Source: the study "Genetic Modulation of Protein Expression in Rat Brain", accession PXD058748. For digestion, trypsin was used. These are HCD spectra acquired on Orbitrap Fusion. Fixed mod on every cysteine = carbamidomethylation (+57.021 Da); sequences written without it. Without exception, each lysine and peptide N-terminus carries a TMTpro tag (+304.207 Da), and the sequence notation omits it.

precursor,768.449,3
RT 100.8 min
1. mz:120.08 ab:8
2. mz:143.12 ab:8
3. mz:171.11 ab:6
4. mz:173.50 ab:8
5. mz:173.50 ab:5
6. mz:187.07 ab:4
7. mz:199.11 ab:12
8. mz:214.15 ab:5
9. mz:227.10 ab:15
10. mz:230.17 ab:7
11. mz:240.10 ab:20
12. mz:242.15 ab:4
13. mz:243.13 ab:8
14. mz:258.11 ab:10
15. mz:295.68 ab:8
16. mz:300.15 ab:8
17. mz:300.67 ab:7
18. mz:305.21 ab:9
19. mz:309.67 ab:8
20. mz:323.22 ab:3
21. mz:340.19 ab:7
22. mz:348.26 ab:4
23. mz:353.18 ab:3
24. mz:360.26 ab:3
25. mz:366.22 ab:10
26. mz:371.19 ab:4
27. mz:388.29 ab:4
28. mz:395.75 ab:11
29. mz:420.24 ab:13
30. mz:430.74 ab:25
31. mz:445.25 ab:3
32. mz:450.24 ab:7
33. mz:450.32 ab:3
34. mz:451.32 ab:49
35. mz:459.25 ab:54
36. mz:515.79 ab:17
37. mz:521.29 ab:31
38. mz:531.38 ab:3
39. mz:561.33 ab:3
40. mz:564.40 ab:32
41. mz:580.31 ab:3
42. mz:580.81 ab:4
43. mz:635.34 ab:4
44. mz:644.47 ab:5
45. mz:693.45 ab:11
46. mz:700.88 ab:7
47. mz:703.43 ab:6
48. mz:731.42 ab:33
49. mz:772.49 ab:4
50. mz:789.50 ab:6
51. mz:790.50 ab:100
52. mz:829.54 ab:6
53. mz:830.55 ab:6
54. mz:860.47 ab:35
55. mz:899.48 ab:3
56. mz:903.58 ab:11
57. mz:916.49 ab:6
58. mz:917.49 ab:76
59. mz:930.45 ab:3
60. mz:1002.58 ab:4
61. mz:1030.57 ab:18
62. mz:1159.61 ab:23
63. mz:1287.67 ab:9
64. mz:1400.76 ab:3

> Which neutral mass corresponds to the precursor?
Mass (neutral) 2302.325 Da, computed as (m/z − 1.00728) × 3.

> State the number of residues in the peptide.
Its length is 15 residues.

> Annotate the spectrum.
y1: 451.32
y2: 564.40
y3: 693.45
y4: 790.50
y4^2+: 395.75
y5: 903.58
b1: 420.24
b2: 521.29
b4: 731.42
b5: 860.47
b6: 917.49
b7: 1030.57
b8: 1159.61
b9: 1287.67
b10: 1400.76
y4-H2O: 772.49
b6-H2O: 899.48
a4: 703.43
a7: 1002.58
GL-CO internal: 143.12
GL internal: 171.11
EG internal: 187.07
TP internal: 199.11
QL-CO internal: 214.15
PE internal: 227.10
EQ-H2O internal: 240.10
QL internal: 242.15
LE internal: 243.13
EQ internal: 258.11
LEG internal: 300.15
PLE internal: 340.19
LEQ-H2O internal: 353.18
LEQ internal: 371.19
cleaved tag: 305.21

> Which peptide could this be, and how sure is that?
1. DTPLEGLEQLLPELK 0.99

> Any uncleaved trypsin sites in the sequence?
Zero missed sites.

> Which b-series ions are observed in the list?
b1, b2, b4, b5, b6, b7, b8, b9 and b10.